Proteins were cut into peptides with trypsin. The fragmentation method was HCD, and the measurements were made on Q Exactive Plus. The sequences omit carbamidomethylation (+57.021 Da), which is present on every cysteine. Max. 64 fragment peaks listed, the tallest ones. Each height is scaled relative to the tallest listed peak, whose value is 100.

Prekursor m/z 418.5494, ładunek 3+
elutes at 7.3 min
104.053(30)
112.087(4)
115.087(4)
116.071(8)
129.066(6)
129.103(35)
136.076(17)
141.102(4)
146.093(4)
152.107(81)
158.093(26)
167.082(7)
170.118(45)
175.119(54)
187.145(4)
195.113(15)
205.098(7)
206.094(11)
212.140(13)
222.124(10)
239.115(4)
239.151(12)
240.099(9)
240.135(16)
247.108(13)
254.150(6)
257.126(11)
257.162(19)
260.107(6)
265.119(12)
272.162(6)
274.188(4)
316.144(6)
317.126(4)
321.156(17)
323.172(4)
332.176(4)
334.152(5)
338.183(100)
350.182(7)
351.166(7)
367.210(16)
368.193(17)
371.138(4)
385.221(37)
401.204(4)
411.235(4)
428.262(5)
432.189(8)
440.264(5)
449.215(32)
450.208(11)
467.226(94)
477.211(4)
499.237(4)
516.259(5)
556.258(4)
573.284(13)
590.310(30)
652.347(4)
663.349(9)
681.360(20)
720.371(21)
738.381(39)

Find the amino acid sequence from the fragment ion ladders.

Precursor neutral mass is 1252.626 Da (m/z 418.5494, charge state 3+).

y-ion series, C-terminus onward, starting at 19.018 (water plus a proton):
y1 175.119: +156.101 = R
y2 338.183: +163.064 = Y
y3 467.226: +129.043 = E
y? 681.360: +214.134 = maybe L/I + T; order not shown
y? 738.381: +57.021 = G
Subtracting the last y ion from MH+: 515.25 = an unresolved gap

For the b series, read from the N-terminus and start from a proton (1.007):
b2 257.162: +256.155 = maybe K + Q; order not shown
b3 385.221: +128.059 = Q
b4 516.259: +131.038 = M
b5 573.284: +57.025 = G

Partial sequence: (256.155 Da)QMG(214.134 Da)EYR.

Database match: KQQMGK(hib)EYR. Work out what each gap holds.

- KQ: calculated 256.154, observed 256.155
- K(hib): calculated 214.132, observed 214.134
Calculated mass 1252.623 Da; observed 1252.626 Da.

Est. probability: 90%
Peak annotations:
m/z 104.053: M immonium
m/z 112.087: R-17 immonium
m/z 136.076: Y immonium
m/z 158.093: y_1-17
m/z 175.119: y_1
m/z 239.151: b_2-18
m/z 240.135: b_2-17
m/z 257.126: internal-QQ
m/z 257.162: b_2
m/z 260.107: internal-QM
m/z 272.162: internal-GK(hib)
m/z 321.156: y_2-17
m/z 332.176: y_4-18(2+)
m/z 338.183: y_2
m/z 367.210: b_3-18
m/z 368.193: b_3-17
m/z 385.221: b_3
m/z 401.204: internal-GK(hib)E
m/z 449.215: y_3-18
m/z 467.226: y_3
m/z 516.259: b_4
m/z 556.258: b_5-17
m/z 573.284: b_5
m/z 663.349: y_4-18
m/z 681.360: y_4
m/z 720.371: y_5-18
m/z 738.381: y_5